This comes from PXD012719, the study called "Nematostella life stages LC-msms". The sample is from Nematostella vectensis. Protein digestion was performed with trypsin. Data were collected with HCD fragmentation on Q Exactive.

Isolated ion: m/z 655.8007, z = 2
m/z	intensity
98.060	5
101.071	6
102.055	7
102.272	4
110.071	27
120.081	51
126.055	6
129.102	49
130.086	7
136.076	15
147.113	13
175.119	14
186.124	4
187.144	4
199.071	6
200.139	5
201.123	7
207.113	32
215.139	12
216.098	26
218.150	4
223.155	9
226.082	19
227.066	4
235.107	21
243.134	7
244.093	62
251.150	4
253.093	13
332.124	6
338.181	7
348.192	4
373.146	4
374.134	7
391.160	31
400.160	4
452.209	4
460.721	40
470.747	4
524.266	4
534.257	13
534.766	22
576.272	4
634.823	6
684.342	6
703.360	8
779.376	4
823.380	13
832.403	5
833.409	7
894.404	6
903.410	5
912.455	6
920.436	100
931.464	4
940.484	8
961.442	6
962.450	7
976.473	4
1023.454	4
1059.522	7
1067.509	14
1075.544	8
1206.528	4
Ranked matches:
1) NEFPGNQWYR (99%)
Modified residues: none
Precursor error: +2.2 ppm
Matched intensity: 54%
Bonds covered: 6 of 9
Taxon: Nematostella vectensis
Order not shown by the fragments: N1-E2, G5-Q7
Fragment assignments:
920.436	y7
244.093	b2
120.081	imm F
460.721	y7++
391.160	b3
216.098	a2
226.082	b2-H2O
136.076	imm Y
1067.509	y8
175.119	y1
823.380	y6
534.257	y8++
102.055	imm E
374.134	b3-NH3
338.181	y2
101.071	imm Q
903.410	y7-NH3
452.209	y7-NH3++
524.266	y3
373.146	b3-H2O
227.066	b2-NH3